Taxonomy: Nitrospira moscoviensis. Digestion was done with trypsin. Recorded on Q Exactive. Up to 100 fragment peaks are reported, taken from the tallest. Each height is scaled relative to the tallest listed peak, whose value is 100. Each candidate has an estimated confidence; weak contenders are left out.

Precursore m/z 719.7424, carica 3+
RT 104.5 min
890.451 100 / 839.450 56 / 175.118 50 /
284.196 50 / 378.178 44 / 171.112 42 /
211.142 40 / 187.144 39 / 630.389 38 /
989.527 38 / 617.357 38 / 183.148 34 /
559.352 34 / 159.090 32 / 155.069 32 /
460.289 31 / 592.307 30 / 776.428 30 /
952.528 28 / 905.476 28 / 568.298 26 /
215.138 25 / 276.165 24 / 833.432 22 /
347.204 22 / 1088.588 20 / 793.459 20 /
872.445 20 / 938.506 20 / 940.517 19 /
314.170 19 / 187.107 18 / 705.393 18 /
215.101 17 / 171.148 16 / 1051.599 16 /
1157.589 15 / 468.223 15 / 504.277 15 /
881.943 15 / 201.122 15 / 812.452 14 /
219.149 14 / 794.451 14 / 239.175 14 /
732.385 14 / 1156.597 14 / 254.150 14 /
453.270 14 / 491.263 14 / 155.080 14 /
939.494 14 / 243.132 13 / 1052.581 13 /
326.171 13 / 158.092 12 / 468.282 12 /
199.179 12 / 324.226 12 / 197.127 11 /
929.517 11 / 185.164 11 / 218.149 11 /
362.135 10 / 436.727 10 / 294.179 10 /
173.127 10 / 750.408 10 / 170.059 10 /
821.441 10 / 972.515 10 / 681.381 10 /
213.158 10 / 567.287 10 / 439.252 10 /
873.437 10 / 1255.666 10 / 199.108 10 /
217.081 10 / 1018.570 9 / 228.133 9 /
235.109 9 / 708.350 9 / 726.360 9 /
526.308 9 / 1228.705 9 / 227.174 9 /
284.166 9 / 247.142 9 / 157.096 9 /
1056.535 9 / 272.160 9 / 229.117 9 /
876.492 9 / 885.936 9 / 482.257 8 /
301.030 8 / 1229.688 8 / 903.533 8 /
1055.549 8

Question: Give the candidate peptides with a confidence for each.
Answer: TLGTLISSGVPLLEALTIC[Carbamidomethyl]AK
Match probability: 99%

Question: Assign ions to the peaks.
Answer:
a2: 187.144
b2-H2O: 197.127
y2-NH3: 201.122
b2: 215.138
y2: 218.149
b3-H2O: 254.150
b3: 272.160
y3: 378.178
b5-H2O: 468.282
y4: 491.263
y5: 592.307
y6: 705.393
y7: 776.428
b9-H2O: 812.452
y8: 905.476
b10: 929.517
y9: 1018.570
y11: 1228.705

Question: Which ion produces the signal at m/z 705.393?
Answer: Peak m/z 705.393 -> y6: the last 6 residues (LTICAK), charge 1+.

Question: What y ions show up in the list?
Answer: y2, y3, y4, y5, y6, y7, y8, y9 and y11.

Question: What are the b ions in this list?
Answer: b2, b3 and b10.

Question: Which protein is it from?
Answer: Type IV pilus biogenesis protein PilC (pilC, A0A0K2G7Z0), residues 276 to 296.